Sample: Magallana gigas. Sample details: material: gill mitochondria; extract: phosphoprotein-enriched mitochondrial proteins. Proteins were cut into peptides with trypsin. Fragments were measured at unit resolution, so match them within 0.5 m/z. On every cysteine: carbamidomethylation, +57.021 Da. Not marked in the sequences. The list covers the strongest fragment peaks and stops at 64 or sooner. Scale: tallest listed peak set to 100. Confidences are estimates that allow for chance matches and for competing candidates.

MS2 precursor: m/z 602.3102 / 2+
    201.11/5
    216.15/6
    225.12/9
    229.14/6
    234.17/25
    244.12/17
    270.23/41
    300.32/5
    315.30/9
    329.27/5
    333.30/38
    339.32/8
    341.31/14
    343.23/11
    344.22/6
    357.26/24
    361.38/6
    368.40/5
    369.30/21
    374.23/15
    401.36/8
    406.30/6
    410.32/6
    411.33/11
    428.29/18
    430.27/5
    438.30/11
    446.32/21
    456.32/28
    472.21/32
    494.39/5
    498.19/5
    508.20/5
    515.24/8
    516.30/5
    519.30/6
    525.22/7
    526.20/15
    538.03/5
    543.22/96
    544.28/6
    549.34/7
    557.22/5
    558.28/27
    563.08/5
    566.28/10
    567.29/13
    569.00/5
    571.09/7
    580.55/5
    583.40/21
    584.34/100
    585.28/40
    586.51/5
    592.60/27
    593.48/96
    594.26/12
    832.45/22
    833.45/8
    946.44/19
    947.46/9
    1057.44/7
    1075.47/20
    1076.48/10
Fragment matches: 343.23 b6^2 | 368.40 y7^2 | 406.30 y4 | 519.30 y5 | 593.48 precursor-H2O^2 | 832.45 y8 | 833.45 y8 isotope | 946.44 y9 | 947.46 y9 isotope | 1075.47 y10 | 1076.48 y10 isotope
Rank 1: KENPSEITTGK [likely, 70%]
Neutral mass: 1202.606 Da